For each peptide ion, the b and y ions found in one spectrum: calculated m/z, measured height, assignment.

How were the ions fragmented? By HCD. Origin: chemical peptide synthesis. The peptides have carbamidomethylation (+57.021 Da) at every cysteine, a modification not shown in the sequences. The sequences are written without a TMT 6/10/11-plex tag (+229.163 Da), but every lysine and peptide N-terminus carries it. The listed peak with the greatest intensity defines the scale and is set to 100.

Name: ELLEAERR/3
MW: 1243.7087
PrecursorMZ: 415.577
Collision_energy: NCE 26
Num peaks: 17
166.114 77 y2++
175.119 29 y1
266.154 100 y4++
330.675 6 y5++
331.220 6 y2
359.213 14 b1
387.217 3 y6++
443.759 14 y7++
460.263 6 y3
472.297 54 b2
531.300 6 y4
535.806 29 b7++
585.381 37 b3
660.342 6 y5
714.424 46 b4
785.461 6 b5
914.503 23 b6

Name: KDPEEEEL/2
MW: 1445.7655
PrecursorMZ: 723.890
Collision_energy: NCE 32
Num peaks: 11
132.102 5 y1
464.779 34 b4++
529.300 53 b5++
587.428 11 b1
593.821 76 b6++
658.343 100 b7++
702.455 71 b2
745.325 26 y6
928.550 3 b4
1057.593 5 b5
1186.636 3 b6

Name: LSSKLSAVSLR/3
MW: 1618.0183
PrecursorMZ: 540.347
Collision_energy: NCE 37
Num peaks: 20
175.119 100 y1
288.203 7 y2
343.254 19 b1
375.235 5 y3
430.286 5 b2
437.792 16 b4++
474.303 5 y4
494.334 16 b5++
517.318 4 b3
537.850 39 b6++
545.341 8 y5
551.861 6 y8++
573.368 79 b7++
595.377 13 y9++
622.903 59 b8++
632.373 18 y6
638.893 59 y10++
666.419 79 b9++
722.961 32 b10++
745.457 19 y7